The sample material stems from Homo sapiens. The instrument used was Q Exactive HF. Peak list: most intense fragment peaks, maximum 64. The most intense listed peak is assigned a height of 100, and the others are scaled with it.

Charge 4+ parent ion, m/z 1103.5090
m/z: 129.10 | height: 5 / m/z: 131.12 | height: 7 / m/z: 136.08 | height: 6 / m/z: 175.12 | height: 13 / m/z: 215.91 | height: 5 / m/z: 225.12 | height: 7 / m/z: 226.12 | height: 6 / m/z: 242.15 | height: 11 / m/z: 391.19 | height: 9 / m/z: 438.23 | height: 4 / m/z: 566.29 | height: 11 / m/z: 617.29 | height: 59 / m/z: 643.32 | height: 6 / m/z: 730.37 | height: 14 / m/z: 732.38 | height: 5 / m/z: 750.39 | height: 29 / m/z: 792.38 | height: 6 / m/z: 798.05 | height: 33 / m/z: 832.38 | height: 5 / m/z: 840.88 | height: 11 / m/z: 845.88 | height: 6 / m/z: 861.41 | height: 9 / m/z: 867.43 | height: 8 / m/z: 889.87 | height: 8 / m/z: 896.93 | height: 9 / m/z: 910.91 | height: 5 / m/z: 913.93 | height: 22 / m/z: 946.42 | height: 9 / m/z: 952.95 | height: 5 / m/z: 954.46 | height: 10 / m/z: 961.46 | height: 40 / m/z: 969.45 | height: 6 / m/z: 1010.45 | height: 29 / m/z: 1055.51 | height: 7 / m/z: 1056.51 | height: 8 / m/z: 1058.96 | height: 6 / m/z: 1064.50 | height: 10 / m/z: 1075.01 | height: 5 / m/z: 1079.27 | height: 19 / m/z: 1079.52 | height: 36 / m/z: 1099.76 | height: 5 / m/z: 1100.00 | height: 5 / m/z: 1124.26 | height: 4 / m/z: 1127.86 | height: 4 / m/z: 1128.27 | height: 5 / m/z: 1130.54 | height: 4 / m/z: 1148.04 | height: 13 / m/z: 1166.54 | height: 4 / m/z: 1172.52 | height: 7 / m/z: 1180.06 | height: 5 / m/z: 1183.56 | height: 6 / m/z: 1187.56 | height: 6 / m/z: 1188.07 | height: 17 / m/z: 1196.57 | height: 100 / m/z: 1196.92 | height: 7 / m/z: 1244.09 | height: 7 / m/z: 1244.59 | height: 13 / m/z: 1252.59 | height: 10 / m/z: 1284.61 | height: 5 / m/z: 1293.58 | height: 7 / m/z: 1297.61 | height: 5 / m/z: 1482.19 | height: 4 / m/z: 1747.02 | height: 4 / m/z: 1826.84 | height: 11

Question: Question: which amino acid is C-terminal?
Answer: R (arginine).

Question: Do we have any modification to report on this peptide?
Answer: Yes, the peptide bears phosphorylation on S7 and carbamidomethylation on C11.

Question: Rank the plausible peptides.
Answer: LQPERGS[Phospho]PKKC[Carbamidomethyl]EAEEAEPPAATQPQTSETQTSHLPESER
ID confidence: almost certain, 99%
Next best: none found

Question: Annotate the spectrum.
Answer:
y1: 175.12
y3: 391.19
y5: 617.29
y6: 730.37
y7: 867.43
y8: 954.46
y9: 1055.51
y10: 1183.56
y11: 1284.61
y16: 1826.84
y16^2: 913.93
y21^2: 1148.04
y22^2: 1196.57
y22^3: 798.05
b2: 242.15
b14^2: 845.88
b17^2: 1010.45
b18^2: 1058.96
y10-NH3: 1166.54
y17-NH3^2: 969.45
y22-H2O^2: 1187.56
y22-NH3^2: 1188.07
y23-NH3^2: 1252.59
b2-NH3: 225.12
b7-H3PO4: 750.39
b13-H3PO4^2: 732.38
b15-H3PO4^2: 861.41
b16-H3PO4^2: 896.93
b17-H3PO4^2: 961.46
b22-H3PO4^2: 1180.06
b23-H3PO4^2: 1244.09
internal-QP: 226.12
internal-PPAAT: 438.23
internal-PPAATQ: 566.29
internal-PKKC[Carbamidomethyl]E: 643.32
y9+i: 1056.51
b23-H3PO4^2+i: 1244.59

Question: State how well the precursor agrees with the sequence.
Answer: Calculated m/z: 1103.5091; error: -0.1 ppm.

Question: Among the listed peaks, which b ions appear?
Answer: b2, b14, b17 and b18.

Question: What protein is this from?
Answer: Apoptotic chromatin condensation inducer in the nucleus (ACIN1, Q9UKV3), residues 723 to 761.